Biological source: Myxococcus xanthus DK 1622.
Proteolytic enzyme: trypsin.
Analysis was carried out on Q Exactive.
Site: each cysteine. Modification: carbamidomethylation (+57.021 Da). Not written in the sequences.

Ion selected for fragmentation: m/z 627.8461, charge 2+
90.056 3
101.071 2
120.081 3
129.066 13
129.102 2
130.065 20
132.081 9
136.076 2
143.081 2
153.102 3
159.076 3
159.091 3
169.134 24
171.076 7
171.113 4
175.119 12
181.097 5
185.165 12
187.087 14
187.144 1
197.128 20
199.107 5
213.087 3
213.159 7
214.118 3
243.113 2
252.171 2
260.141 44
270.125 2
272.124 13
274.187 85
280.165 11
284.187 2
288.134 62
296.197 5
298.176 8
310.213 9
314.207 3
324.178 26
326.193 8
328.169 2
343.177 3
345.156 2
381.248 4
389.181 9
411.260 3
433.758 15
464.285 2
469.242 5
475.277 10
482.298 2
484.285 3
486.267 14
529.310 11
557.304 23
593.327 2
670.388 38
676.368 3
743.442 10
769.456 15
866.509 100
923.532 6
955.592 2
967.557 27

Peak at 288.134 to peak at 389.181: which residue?
Delta = 101.047; match: threonine (T) (residue mass 101.048).

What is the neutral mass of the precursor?
1253.678 Da = 2 × (m/z − 1.00728).

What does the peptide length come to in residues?
Residue count: 11.

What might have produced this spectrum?
1. TWTPVIAPDVR (0.99)

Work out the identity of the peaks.
159.091 is imm W, 169.134 is internal PV-CO, 171.113 is internal TP-CO, 175.119 is y1, 181.097 is internal TP-H2O, 185.165 is internal VI-CO, 197.128 is internal PV, 199.107 is internal TP, 213.087 is internal PD, 213.159 is internal VI, 260.141 is a2, 270.125 is b2-H2O, 274.187 is y2, 280.165 is internal TPV-H2O, 288.134 is b2, 298.176 is internal TPV, 310.213 is internal PVI, 381.248 is internal PVIA, 389.181 is b3, 411.260 is internal TPVI, 433.758 is y8^2+, 469.242 is y4-NH3, 475.277 is y9-H2O^2+, 484.285 is y9^2+, 486.267 is y4, 557.304 is y5, 593.327 is internal PVIAPD, 670.388 is y6, 769.456 is y7, 866.509 is y8, 967.557 is y9